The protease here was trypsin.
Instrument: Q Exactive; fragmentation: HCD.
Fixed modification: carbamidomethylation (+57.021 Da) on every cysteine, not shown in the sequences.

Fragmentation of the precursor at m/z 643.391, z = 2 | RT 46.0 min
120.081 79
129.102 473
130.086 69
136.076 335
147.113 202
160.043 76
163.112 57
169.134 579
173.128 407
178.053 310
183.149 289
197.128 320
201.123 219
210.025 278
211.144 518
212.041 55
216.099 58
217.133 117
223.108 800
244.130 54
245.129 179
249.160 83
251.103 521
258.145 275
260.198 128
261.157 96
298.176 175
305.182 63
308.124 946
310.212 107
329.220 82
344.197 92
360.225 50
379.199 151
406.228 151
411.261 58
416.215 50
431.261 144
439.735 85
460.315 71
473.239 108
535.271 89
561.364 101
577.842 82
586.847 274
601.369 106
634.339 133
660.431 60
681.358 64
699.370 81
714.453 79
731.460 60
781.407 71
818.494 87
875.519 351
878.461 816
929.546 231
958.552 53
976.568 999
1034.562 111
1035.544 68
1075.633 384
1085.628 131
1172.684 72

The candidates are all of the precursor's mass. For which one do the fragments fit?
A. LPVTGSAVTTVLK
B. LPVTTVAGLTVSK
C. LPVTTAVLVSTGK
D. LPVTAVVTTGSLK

Answer: A (LPVTGSAVTTVLK). Counting the matched b and y ions gives 15 for A, 9 for B, 10 for C and 10 for D.

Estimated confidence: 0.99
Peak labels: 129.102 = y_1-H2O | 130.086 = y_1-NH3 | 147.113 = y_1 | 183.149 = a_2 | 211.144 = b_2 | 216.099 = internal GSA | 258.145 = internal VTG | 260.198 = y_2 | 298.176 = internal PVT | 310.212 = b_3 | 411.261 = b_4 | 460.315 = y_4 | 561.364 = y_5 | 577.842 = y_12-H2O^2 | 586.847 = y_12^2 | 660.431 = y_6 | 731.460 = y_7 | 818.494 = y_8 | 875.519 = y_9 | 958.552 = y_10-H2O | 976.568 = y_10 | 1075.633 = y_11 | 1172.684 = y_12